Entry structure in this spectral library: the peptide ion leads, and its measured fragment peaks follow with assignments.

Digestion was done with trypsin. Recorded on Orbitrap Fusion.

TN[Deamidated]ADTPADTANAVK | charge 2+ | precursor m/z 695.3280
-----
129.101;6.4 (y1-18)
130.086;3.7 (y1-17)
141.065;2.1
147.112;5.7 (y1)
159.076;2.5 (int(N[Deamidated]A-28))
171.076;1.9
173.452;4.9
187.070;2.8 (int(N[Deamidated]A))
199.070;3.7 (b2-18)
217.081;19.3 (b2)
242.113;3.6
246.181;3.1 (y2)
260.123;5.1 (a3)
270.108;3.7 (b3-18)
282.108;22.2
288.119;10.3 (b3)
300.121;1.9
302.096;8.0 (int(N[Deamidated]AD))
313.151;1.9
357.140;2.8
385.134;11.1 (b4-18)
403.145;21.5 (b4)
403.225;2.5
431.260;4.4 (y4)
440.178;2.9
441.162;2.2
442.156;2.7
443.733;7.1 (y9^2)
458.186;3.6
468.172;11.2
469.161;3.6
476.197;4.3 (a5)
486.182;17.7 (b5-18)
494.257;2.5 (y10^2)
502.299;2.1 (y5)
504.193;9.9 (b5)
543.267;1.9
570.255;2.1
603.344;7.4 (y6)
615.317;3.7
619.787;2.3
636.296;1.9
641.288;4.4
660.329;2.6
677.320;3.5
686.324;14.1 (precursor-18^2)
718.373;6.0 (y7)
723.332;3.2
725.864;2.2
726.050;3.8
726.383;10.1
726.719;3.6
740.354;4.5
787.311;2.1 (b8)
789.406;8.5 (y8)
795.734;2.2
859.430;2.4
869.444;3.8
886.461;100.0 (y9)
987.507;19.2 (y10)
1084.526;2.0 (y11-18)
1102.533;21.9 (y11)
1144.489;2.0
1173.573;3.5 (y12)
-----
Confidence: confident, 98%